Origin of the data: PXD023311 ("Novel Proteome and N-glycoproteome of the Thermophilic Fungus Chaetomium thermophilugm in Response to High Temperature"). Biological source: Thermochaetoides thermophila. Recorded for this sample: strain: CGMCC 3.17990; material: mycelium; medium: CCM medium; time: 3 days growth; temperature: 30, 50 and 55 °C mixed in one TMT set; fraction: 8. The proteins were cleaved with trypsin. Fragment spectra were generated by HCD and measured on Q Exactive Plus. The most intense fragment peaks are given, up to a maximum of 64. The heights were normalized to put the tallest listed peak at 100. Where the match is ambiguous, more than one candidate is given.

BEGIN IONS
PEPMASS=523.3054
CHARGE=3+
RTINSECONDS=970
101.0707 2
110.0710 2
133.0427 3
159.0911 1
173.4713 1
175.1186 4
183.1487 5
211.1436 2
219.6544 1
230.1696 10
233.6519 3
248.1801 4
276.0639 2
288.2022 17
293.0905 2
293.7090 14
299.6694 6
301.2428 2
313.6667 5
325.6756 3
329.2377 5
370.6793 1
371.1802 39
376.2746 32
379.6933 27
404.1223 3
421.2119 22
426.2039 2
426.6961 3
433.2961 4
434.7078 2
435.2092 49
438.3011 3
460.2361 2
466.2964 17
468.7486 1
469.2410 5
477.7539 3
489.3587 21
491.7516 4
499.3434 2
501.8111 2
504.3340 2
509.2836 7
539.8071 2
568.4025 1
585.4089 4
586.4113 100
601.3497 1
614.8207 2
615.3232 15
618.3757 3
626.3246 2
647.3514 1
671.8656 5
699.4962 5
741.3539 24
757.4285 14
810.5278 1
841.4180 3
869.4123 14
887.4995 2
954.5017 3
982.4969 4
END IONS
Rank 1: [+229.1629]-VHC[+57.0215]DQLPLK[+229.1629] (prob. 0.99)
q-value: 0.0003
Protein: RNB domain-containing protein (CTHT_0027950, G0S7F4)
Position in protein: 1143-1151
Measured neutral mass: 1566.894 Da
Fragment assignments:
101.0707: Q immonium
110.0710: H immonium
133.0427: C(cam) immonium
183.1487: LP-CO internal
211.1436: LP internal
230.1696: intact tag
233.6519: b2++
276.0639: C[+57.0215]D internal
293.7090: y3++
301.2428: a1
313.6667: b3++
329.2377: b1
371.1802: b4++
376.2746: y1
404.1223: C[+57.0215]DQ internal
426.2039: b5-H2O++
426.6961: b5-NH3++
435.2092: b5++
438.3011: a2
466.2964: b2
489.3587: y2
491.7516: b6++
568.4025: y3-H2O
586.4113: y3
626.3246: b3
699.4962: y4
741.3539: b4
810.5278: y5-NH3
841.4180: a5
869.4123: b5
954.5017: a6
982.4969: b6